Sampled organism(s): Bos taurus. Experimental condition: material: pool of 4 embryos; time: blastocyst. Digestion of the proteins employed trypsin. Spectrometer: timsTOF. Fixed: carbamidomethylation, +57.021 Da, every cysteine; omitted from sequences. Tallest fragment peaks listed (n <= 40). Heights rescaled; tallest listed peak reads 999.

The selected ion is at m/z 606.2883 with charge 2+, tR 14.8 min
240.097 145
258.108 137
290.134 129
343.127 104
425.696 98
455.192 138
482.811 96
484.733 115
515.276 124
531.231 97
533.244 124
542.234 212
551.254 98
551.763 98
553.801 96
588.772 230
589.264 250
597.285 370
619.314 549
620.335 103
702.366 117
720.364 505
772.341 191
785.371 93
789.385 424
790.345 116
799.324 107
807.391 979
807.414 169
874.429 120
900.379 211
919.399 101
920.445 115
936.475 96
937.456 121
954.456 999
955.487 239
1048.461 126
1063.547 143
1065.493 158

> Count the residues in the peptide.
Residue count: 10.

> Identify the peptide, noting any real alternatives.
1) EQFSTSHTFK | 99%

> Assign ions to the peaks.
m/z 619.314: y5
m/z 720.364: y6 +T
m/z 807.391: y7 +S
m/z 954.456: y8 +F
m/z 258.108: b2 +EQ
m/z 533.244: b9 2+
m/z 702.366: y6-H2O
m/z 789.385: y7-H2O
m/z 937.456: y8-NH3
m/z 1065.493: y9-NH3
m/z 240.097: b2-H2O
m/z 799.324: b7-H2O
m/z 900.379: b8-H2O
m/z 597.285: precursor-H2O 2+

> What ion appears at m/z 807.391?
Assignment for m/z 807.391: y7, i.e. the last 7 residues (STSHTFK), charge 1+.